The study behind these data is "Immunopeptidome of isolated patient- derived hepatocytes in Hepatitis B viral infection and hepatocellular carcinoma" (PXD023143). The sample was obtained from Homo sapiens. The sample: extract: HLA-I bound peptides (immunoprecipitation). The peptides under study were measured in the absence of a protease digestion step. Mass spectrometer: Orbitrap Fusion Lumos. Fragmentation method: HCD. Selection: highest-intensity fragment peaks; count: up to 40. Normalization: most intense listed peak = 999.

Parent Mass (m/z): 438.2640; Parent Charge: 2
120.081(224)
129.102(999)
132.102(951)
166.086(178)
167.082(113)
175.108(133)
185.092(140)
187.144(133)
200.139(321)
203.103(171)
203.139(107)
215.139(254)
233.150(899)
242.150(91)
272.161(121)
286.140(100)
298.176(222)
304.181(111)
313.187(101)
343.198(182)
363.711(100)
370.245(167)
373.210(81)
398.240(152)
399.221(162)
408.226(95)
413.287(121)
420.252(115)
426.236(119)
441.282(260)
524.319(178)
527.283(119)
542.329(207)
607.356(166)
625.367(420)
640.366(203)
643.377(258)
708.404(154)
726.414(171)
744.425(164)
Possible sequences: {"AKAGITTTL": "50%", "KVVNTTTL": "30%", "AKQLTTTI": "20%"}
Another sequence also explains some of the peaks.
Peak annotations (first sequence):
m/z 132.102: y1
m/z 175.108: internal TT-CO
m/z 185.092: internal TT-H2O
m/z 200.139: b2
m/z 203.103: internal TT
m/z 215.139: y2-H2O
m/z 233.150: y2
m/z 242.150: internal AGI
m/z 272.161: internal GIT
m/z 313.187: b7-H2O++
m/z 343.198: internal AGIT
m/z 363.711: b8-H2O++
m/z 370.245: internal KAGI
m/z 373.210: internal GITT
m/z 413.287: a5
m/z 441.282: b5
m/z 524.319: b6-H2O
m/z 542.329: b6
m/z 625.367: b7-H2O
m/z 643.377: b7
m/z 726.414: b8-H2O
m/z 744.425: b8